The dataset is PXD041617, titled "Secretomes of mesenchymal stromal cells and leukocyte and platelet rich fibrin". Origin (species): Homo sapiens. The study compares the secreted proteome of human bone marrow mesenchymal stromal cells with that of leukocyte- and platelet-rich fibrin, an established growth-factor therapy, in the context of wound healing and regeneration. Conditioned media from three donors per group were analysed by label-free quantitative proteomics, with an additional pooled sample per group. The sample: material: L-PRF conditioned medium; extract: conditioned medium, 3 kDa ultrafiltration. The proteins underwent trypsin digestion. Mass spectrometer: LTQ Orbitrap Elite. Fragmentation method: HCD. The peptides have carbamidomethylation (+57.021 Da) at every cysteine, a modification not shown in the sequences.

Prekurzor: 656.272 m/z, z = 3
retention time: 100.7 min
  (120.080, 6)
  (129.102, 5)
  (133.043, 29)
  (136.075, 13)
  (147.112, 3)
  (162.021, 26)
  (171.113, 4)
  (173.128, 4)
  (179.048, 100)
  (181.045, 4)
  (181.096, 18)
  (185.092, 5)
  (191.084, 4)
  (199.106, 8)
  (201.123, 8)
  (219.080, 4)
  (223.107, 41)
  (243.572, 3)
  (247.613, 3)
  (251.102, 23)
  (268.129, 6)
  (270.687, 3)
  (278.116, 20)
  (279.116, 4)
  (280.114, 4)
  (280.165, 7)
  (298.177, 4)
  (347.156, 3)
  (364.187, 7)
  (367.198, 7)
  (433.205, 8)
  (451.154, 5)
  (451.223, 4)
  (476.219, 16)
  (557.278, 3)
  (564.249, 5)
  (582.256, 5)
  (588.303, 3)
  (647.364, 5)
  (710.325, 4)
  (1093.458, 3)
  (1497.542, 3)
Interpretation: SYLSMVGSCCTSASPTVC
Probability: 90%
Calculated mass: 1965.7941 Da
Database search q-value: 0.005
Source protein: Vitamin D-binding protein (GC, P02774)
Neutral mass: 1965.794 Da
Residues whose order the peaks leave open: S1-Y2, V6-S14, P15-T16
Peak labels:
133.043 immonium C(cam)
136.075 immonium Y
171.113 int(PT-CO)
173.128 int(LS-CO)
179.048 y1
181.096 int(PT-H2O)
185.092 int(SP)
191.084 int(SM-CO)
199.106 int(PT)
201.123 int(LS)
219.080 int(SM)
223.107 a2
251.102 b2
278.116 y2
280.165 int(PTV-H2O)
298.177 int(PTV)
347.156 int(TSAS)
364.187 b3
433.205 b4-H2O
451.223 b4
476.219 y4
564.249 b5-H2O
582.256 b5